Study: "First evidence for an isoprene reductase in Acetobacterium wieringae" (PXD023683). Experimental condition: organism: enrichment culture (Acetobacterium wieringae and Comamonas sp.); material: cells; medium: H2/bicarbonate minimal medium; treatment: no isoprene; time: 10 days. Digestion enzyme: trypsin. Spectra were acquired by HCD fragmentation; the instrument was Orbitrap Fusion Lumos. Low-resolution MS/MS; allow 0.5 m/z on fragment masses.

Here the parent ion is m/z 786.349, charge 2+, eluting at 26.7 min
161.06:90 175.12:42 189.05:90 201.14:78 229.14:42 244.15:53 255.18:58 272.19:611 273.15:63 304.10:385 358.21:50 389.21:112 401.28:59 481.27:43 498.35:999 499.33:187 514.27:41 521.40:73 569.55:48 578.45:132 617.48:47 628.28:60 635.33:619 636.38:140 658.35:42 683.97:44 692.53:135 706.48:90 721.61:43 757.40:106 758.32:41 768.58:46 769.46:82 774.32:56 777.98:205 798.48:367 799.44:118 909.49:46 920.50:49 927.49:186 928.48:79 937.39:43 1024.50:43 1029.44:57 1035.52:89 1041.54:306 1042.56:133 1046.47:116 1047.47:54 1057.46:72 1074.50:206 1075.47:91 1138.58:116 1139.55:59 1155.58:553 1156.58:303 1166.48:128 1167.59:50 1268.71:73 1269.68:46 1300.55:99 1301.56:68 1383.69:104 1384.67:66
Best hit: GMDINNEYHPEPR, probability 0.99
Formula: C66H98N20O23S
Monoisotopic mass: 1570.6834 Da
Intensity explained: 84%
Bond coverage: 11 of 12
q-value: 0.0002
Observed mass: 1570.683 Da
Order taken from the database: G1-M2
Peaks accounted for: y4 = 498.35; y5 = 635.33; y2 = 272.19; y9 = 1155.58; b3 = 304.10; y6 = 798.48; y8 = 1041.54; y9 isotope = 1156.58; b9 = 1074.50; y4 isotope = 499.33; y7 = 927.49; y5 isotope = 636.38; y11^2+ = 692.53; y8 isotope = 1042.56; y9^2+ = 578.45; y6 isotope = 799.44; a9 = 1046.47; y9-NH3 = 1138.58; a4 = 389.21; b7-NH3 = 757.40; y11 = 1383.69; b11 = 1300.55; b9 isotope = 1075.47; b2 = 189.05; a2 = 161.06; y7 isotope = 928.48; y10 = 1268.71; y8^2+ = 521.40; b9-NH3 = 1057.46; b11 isotope = 1301.56; y11 isotope = 1384.67; b6-NH3 = 628.28; y9-NH3 isotope = 1139.55; y3 = 401.28; y2-NH3 = 255.18; b7 = 774.32; b8-NH3 = 920.50; y10 isotope = 1269.68; y4-NH3 = 481.27; y8-NH3 = 1024.50; b8 = 937.39; y1 = 175.12; b5-NH3 = 514.27; b7-NH3 isotope = 758.32